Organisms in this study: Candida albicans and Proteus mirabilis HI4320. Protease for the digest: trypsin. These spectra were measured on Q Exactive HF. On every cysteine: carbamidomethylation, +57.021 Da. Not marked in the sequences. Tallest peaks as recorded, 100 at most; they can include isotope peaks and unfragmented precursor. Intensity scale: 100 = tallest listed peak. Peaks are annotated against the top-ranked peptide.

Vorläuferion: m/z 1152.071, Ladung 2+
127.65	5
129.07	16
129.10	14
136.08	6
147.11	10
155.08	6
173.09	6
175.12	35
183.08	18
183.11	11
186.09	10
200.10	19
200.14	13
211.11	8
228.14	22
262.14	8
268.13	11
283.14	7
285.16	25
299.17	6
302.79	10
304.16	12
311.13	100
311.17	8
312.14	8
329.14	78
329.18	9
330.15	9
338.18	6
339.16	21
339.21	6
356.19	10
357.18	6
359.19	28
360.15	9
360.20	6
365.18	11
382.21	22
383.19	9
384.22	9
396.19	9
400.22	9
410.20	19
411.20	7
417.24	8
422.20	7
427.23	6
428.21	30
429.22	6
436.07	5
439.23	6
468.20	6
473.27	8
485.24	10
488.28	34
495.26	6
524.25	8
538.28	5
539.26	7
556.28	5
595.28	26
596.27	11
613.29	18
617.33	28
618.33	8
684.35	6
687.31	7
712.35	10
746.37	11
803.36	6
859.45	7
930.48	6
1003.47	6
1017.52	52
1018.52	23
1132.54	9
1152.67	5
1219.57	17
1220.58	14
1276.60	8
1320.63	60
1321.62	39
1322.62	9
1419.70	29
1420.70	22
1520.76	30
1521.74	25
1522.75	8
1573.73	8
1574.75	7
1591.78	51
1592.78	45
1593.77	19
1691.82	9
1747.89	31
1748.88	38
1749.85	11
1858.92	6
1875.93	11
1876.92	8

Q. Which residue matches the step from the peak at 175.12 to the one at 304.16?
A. The peaks are 129.04 apart, matching glutamate (E) with residue mass 129.04.

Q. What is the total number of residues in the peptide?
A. The peptide has 22 residues.

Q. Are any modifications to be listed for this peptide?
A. None to report.

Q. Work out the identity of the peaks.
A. 175.12 y1, 304.16 y2, 417.24 y3, 488.28 y4, 617.33 y5, 746.37 y6, 859.45 y7, 930.48 y8, 1017.52 y9, 1132.54 y10, 1219.57 y11, 1320.63 y12, 1419.70 y13, 1520.76 y14, 1591.78 y15, 1747.89 y17, 1875.93 y18, 329.14 b3, 428.21 b4, 556.28 b5, 613.29 b6, 712.35 b7, 400.22 y3-NH3, 1574.75 y15-NH3, 1858.92 y18-NH3, 183.08 b2-H2O, 311.13 b3-H2O, 410.20 b4-H2O, 595.28 b6-H2O, 596.27 b6-NH3, 173.09 a2, 186.09 int QG, 200.10 int AQ, 200.14 int QV-CO, 228.14 int QV, 285.16 int VQG, 299.17 int AQV, 329.18 int GVAT, 356.19 int QVQ, 384.22 int VQGV, 427.23 int AQVQ, 312.14 b3-H2O 13C, 330.15 b3 13C, 618.33 y5 13C, 1018.52 y9 13C, 1220.58 y11 13C, 1321.62 y12 13C, 1322.62 y12 13C2, 1420.70 y13 13C, 1592.78 y15 13C, 1593.77 y15 13C2, 1748.88 y17 13C, 1876.92 y18 13C

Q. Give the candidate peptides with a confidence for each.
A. EAQVQGVATVTSDSALEEAIER, probability 99%